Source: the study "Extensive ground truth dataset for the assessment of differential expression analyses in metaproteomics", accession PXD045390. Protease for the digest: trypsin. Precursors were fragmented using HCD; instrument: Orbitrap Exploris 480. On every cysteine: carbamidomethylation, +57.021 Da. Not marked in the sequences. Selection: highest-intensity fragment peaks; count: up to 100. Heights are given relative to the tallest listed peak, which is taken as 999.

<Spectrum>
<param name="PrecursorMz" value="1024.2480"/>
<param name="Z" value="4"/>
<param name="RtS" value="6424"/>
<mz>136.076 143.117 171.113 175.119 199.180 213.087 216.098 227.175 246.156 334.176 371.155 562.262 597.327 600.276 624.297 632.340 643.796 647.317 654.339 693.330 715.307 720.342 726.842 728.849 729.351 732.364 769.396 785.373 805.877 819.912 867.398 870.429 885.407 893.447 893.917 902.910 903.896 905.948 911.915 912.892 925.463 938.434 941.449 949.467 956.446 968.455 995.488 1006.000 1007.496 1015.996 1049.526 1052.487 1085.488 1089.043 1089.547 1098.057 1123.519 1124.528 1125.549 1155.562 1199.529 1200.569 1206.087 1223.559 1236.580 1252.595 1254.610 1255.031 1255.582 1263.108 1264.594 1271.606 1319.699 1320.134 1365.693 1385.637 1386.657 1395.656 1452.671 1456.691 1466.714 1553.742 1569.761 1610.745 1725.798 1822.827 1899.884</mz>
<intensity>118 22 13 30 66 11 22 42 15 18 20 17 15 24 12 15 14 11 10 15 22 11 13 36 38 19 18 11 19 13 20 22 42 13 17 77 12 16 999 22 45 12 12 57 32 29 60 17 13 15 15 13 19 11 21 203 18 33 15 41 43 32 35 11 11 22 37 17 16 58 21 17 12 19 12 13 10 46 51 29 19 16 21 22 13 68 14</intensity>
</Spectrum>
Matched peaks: 1098.06 = y(21)++ | 136.08 = imm(Y) | 995.49 = y(9) | 1263.11 = y(24)++ | 949.47 = y(18)++ | 1155.56 = y(22)++ | 729.35 = b(14)++ M+1 | 1254.61 = y(24)-NH3++ | 728.85 = b(14)++ | 1206.09 = y(23)++ | 1124.53 = y(10) | 1200.57 = b(11) | 175.12 = y(1) | 1456.69 = b(14) | 870.43 = y(16)++ | 143.12 = a(2) | 1252.60 = y(11) | 1569.76 = b(15) | 1089.55 = y(21)-NH3++ | 1466.71 = y(13) | 732.36 = y(21)+++ | 334.18 = b(3) | 769.40 = y(7) | 1006.00 = y(19)++ | 1271.61 = b(12) | 905.95 = y(17)++ | 246.16 = y(2) | 1049.53 = y(20)++ | 632.34 = y(6) | 693.33 = b(13)++ | 1899.88 = b(18) | 171.11 = b(2) | 819.91 = y(15)++ | 1385.64 = b(13) | 941.45 = b(18)-H2O++ | 720.34 = b(14)-NH3++ | 1089.04 = y(21)-H2O++
Peptide call: GIYPEGMHTTIANALNTDPSISATTATLQEPEHGLSEAR
Confidence in the match: confident, 99%
Cleavages seen: 24 of 38; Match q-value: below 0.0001; Measured neutral mass: 4092.963 Da; Order not shown by the fragments: G1-I2, P4-I11, T25-A26, T27-L28, P31-E32, G34-E37
Probably mixed in: IIPDGTGPVNEAGLDFYDR, 2+, precursor 1025.00. Ions: 227.18 = b(2) | 597.33 = b(6) | 600.28 = y(4) | 715.31 = y(5) | 885.41 = y(7) | 956.45 = y(8) | 1085.49 = y(9) | 1199.53 = y(10) | 1395.66 = y(12) | 1452.67 = y(13) | 1610.75 = y(15) | 1822.83 = y(17)